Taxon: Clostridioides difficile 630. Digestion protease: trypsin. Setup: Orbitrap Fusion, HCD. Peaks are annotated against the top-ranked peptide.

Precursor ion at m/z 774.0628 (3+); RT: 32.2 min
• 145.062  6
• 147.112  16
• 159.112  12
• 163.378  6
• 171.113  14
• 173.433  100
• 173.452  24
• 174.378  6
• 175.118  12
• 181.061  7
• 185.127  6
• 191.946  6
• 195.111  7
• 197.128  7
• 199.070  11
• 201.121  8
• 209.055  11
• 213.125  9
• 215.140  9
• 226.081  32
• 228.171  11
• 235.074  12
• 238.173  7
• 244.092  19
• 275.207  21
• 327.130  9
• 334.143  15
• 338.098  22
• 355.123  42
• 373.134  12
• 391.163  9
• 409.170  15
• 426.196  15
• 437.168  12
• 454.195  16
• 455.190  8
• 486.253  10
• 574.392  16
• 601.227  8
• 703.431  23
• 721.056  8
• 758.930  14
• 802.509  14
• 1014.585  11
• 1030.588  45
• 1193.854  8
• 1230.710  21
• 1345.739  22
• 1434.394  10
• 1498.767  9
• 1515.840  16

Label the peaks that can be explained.
147.112 (y1), 275.207 (y2), 574.392 (y5), 703.431 (y6), 802.509 (y7), 1030.588 (y9), 1230.710 (y11), 1345.739 (y12), 1515.840 (y14), 244.092 (b2), 373.134 (b3), 226.081 (b2-H2O), 355.123 (b3-H2O), 454.195 (b4-H2O), 601.227 (b5-H2O), 171.113 (int GL), 201.121 (int TV), 228.171 (int VK), 235.074 (int M[Oxidation]S), 334.143 (int VM[Oxidation]S), 391.163 (int M[Oxidation]SVG)

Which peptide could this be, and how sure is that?
#1 ENEVM[Oxidation]SVGLDTVNNVESLVKK (prob. 99%)

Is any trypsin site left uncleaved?
After K20; 1 in total.

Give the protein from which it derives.
Aldehyde-alcohol dehydrogenase (adhE_1, A0AB74Q8D4), residues 14 to 34 (not unique: other genes encoding it, 3).

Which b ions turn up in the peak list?
b2 and b3.

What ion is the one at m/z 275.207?
You are looking at y2 at m/z 275.207, which corresponds to the last 2 residues (KK), charge 1+.